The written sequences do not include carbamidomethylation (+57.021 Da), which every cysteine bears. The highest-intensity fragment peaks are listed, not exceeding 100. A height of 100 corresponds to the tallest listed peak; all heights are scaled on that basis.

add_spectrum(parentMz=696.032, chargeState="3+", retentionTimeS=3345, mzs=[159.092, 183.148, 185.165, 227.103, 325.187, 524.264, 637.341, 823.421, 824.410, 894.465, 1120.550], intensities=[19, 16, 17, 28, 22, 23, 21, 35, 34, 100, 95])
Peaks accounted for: 524.264 -> y3, 637.341 -> y4, 823.421 -> y5, 894.465 -> y6, 1120.550 -> y8, 185.165 -> a2, 227.103 -> internal EP, 325.187 -> internal PIN, 159.092 -> W immonium
Top candidate: VLGSVGEPINPEAWIWYR (good, 90%)
Calculated monoisotopic mass: 2085.0684 Da
Explained intensity: 88%
Cleavages seen: 5 of 17
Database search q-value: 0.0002
From protein: Acetyl-coenzyme A synthetase (acsA, A0A9R0P7A7)
Position in protein: 389-406
Taxon: Amycolatopsis mediterranei
Observed mass: 2085.074 Da

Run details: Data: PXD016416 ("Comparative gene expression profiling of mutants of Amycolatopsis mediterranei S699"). The sample under study is from Amycolatopsis mediterranei S699. Sample details: material: cells. Proteolysis: trypsin. Run on Q Exactive.